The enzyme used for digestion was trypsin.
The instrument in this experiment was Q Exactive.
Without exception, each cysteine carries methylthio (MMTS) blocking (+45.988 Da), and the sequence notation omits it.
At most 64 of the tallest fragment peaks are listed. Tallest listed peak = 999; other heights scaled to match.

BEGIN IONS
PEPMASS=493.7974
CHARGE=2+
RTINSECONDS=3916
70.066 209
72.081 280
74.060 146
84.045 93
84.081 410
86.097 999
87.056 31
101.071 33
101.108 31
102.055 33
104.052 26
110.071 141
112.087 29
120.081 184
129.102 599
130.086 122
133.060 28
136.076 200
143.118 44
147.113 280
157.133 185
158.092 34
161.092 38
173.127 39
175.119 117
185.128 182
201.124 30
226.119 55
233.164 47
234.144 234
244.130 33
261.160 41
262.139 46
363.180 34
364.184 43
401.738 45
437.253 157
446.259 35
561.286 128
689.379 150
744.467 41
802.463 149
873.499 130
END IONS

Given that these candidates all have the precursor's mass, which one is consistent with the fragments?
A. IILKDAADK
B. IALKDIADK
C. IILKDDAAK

B fits best. Match counts for b and y ions: 4 for A, 10 for B and 3 for C.

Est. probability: 0.99
Matched peaks: imm(K-NH3) at 84.08 | imm(L/I) at 86.10 | imm(K) at 101.11 | y1-H2O at 129.10 | y1-NH3 at 130.09 | y1 at 147.11 | a2 at 157.13 | b2 at 185.13 | y2-H2O at 244.13 | y2 at 262.14 | y7 2+ at 401.74 | y8 2+ at 437.25 | y4 at 446.26 | y5 at 561.29 | y6 at 689.38 | y7 at 802.46 | y8 at 873.50